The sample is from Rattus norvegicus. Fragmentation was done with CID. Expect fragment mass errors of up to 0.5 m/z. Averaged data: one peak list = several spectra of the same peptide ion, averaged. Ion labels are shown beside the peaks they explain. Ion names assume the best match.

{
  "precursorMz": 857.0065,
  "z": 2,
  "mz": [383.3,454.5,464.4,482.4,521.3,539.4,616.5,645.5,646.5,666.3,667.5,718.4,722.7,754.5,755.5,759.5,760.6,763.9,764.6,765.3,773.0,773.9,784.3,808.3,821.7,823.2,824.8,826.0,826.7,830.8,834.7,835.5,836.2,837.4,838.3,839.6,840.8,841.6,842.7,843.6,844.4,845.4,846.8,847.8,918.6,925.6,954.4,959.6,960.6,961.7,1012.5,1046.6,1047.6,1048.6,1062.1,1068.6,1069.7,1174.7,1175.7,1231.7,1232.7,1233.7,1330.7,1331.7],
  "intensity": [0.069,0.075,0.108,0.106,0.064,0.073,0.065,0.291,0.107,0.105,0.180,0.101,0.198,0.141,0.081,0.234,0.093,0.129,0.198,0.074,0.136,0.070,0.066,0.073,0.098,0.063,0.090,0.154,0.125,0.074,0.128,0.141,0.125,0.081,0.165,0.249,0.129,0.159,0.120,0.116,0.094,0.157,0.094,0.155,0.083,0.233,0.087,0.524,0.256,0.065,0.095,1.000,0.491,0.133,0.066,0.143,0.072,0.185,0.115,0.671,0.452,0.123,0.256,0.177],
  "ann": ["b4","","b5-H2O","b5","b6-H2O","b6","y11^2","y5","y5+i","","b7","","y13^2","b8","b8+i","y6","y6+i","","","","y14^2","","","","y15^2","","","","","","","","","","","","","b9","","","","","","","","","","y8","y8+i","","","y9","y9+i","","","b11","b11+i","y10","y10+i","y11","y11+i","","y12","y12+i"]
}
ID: APTIVGKSSLNPILFR
Probability: 99%
Other contenders: -
Formula: C79H133N21O21
Theoretical neutral mass: 1711.9985 Da
Share of listed intensity explained: 62%
Backbone bonds with an ion: 11 of 15
From protein: Dolichyl-diphosphooligosaccharide--protein glycosyltransferase 48 kDa subunit (Ddost, Q641Y0)
Protein positions: 168-183
Stretches of unproven order: P12-R16